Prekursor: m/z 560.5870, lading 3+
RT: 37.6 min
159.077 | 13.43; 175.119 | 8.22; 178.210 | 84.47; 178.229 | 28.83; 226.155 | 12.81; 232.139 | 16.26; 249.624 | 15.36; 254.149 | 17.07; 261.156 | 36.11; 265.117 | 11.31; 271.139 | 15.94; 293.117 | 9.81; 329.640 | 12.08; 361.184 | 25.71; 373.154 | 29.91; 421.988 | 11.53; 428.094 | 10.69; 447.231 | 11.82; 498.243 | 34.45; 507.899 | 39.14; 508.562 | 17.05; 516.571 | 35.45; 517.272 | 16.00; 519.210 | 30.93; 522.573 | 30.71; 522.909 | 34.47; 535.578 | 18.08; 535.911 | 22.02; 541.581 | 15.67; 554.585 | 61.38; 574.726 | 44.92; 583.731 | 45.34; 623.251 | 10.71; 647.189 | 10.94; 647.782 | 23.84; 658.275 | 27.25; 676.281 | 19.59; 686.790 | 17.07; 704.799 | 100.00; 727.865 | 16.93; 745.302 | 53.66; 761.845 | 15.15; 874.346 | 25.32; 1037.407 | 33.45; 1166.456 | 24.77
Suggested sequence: GTLK[GG]EYESC[Carbamidomethyl]HEGR - secure, 99%
Mods: a diglycine remnant of ubiquitin on K4 and carbamidomethylation on C9 | Bond coverage: 12 of 12 | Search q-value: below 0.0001 | Protein: TNF receptor-associated factor 2 (TRAF2, Q12933) | Measured neutral mass: 1678.739 Da
Peaks accounted for: y10^2 704.80, prec-H2O^3 554.59, y6 745.30, y9^2 583.73, y9-H2O^2 574.73, y11^3 507.90, y4 498.24, y8 1037.41, y8^2 519.21, y6^2 373.15, y5 658.28, y3 361.18, y7 874.35, y9 1166.46, b3-H2O 254.15, y2 232.14, y12^3 541.58, y4^2 249.62, b2 159.08, y5^2 329.64, y1 175.12

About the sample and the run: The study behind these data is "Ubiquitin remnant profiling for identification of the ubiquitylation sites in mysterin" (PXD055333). Biological source: Homo sapiens. The sample was digested using trypsin. Measured on Orbitrap Fusion Lumos (HCD).